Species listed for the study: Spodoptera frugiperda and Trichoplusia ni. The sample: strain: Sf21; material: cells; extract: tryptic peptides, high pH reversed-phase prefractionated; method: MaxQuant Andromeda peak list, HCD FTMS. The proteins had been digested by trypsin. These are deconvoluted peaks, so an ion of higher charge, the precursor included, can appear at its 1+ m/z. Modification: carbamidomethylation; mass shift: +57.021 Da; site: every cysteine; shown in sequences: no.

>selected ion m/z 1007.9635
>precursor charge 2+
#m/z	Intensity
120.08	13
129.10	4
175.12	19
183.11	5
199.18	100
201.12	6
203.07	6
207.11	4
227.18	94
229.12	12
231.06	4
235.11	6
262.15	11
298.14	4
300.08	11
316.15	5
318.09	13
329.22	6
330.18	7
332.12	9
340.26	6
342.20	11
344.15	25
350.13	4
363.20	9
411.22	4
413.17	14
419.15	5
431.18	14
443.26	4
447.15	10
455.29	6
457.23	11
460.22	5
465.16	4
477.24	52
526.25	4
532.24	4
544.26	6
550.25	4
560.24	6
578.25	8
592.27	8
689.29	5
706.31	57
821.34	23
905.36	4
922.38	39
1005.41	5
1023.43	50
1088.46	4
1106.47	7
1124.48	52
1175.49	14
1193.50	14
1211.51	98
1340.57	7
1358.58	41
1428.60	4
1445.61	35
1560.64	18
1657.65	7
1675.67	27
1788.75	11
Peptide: LLLDDSFSTTTDNDNTSR (0.99)
Theoretical neutral mass: 2013.9127 Da
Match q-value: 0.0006
Protein match: ADP-dependent glucokinase (LOC118267510, A0A2H1VZG5)
Protein positions: 418-435
Precursor neutral mass: 2013.912 Da
Order taken from the database: none
Peak assignments: {"199.18": "a2", "1211.51": "y11", "227.18": "b2", "706.31": "y6", "1124.48": "y10", "477.24": "y4", "1023.43": "y9", "1358.58": "y12", "922.38": "y8", "1445.61": "y13", "1675.67": "y15", "344.15": "internal LDD", "821.34": "y7", "175.12": "y1", "1560.64": "y14", "431.18": "internal LDDS", "1193.50": "y11-H2O", "120.08": "Imm-F", "318.09": "internal DDS", "229.12": "internal LD", "300.08": "internal DDS-H2O", "457.23": "internal LLDD", "342.20": "internal LLD", "1788.75": "y16", "262.15": "y2", "363.20": "y3", "332.12": "internal DSF-H2O", "592.27": "y5", "1340.57": "y12-H2O", "1106.47": "y10-H2O", "1657.65": "y15-H2O", "455.29": "b4", "201.12": "internal LD-CO", "203.07": "internal DS", "235.11": "internal SF", "340.26": "b3", "460.22": "y4-NH3", "689.29": "y6-NH3", "350.13": "internal DSF", "207.11": "internal SF-CO", "905.36": "y8-NH3", "465.16": "internal DDSF", "231.06": "internal DD", "1428.60": "y13-NH3"}